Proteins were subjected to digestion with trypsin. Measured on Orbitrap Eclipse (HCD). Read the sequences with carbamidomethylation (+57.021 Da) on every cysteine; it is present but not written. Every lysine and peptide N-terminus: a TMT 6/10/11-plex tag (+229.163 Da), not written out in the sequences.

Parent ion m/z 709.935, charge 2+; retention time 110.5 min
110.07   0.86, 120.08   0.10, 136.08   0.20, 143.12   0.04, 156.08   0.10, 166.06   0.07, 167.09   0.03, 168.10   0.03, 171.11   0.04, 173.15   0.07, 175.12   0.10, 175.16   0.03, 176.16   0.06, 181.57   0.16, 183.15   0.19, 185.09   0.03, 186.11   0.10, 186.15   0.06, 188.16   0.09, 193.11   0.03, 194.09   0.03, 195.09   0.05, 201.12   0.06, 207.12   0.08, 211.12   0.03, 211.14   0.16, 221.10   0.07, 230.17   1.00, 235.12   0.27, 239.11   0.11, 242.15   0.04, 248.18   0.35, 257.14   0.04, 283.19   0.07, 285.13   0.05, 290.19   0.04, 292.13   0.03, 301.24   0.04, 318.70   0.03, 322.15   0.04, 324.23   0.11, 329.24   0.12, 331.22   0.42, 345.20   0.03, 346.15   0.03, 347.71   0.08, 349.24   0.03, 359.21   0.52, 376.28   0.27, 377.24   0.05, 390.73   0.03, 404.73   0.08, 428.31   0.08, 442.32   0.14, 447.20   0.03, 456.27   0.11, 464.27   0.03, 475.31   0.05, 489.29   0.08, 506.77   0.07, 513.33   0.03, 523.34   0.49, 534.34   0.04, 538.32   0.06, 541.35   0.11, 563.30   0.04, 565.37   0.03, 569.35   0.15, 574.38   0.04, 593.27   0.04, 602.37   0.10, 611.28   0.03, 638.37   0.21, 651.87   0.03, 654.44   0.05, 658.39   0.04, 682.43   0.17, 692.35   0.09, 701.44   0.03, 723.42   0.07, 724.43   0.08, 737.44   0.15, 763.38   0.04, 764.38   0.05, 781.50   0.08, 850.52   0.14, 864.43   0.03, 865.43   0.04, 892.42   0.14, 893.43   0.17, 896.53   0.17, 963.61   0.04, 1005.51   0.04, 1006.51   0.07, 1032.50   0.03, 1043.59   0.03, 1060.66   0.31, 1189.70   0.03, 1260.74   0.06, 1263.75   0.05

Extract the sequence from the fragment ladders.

Precursor m/z = 709.935, charge = 2+, neutral mass = 1417.855 Da.

With water plus a proton (19.018) as the starting point, the y ladder from the C-terminus reads:
y1 376.28: +357.26 = K(+229.16)
y2 523.34: +147.06 = F
y3 638.37: +115.03 = D
y4 737.44: +99.07 = V
y5 850.52: +113.08 = L/I
y6 963.61: +113.09 = L/I
y7 1060.66: +97.05 = P
Remaining mass between the last y ion and MH+: 358.20 = E with the terminal +229.16

b-ion ladder, read starting at the N-terminus, from a single proton (1.007):
b1 359.21: +358.20 = E with the terminal +229.16
b2 456.27: +97.06 = P
b3 569.35: +113.08 = L/I
b4 682.43: +113.08 = L/I
b5 781.50: +99.07 = V
b6 896.53: +115.03 = D
b7 1043.59: +147.06 = F
MH+ - H2O - last b ion: 357.26 = K(+229.16)

The spectrum matches EPILVDFK, whose calculated mass is 1417.859 Da. The masses do not tell L from I, so that choice is not read from the ladders.

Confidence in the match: confident, 99%
Marked peaks:
120.08	immonium F
230.17	intact tag
324.23	int(PIL)
331.22	a1
359.21	b1
376.28	y1
456.27	b2
523.34	y2
538.32	int(PILVD)
541.35	a3
569.35	b3
638.37	y3
654.44	a4
682.43	b4
737.44	y4
781.50	b5
850.52	y5
896.53	b6
963.61	y6
1043.59	b7
1060.66	y7
Probable co-eluting peptide: GFEEAEIHFLPSYK [z=3] - b3 563.30, y4 723.42, b5 763.38, b6 892.42, b7 1005.51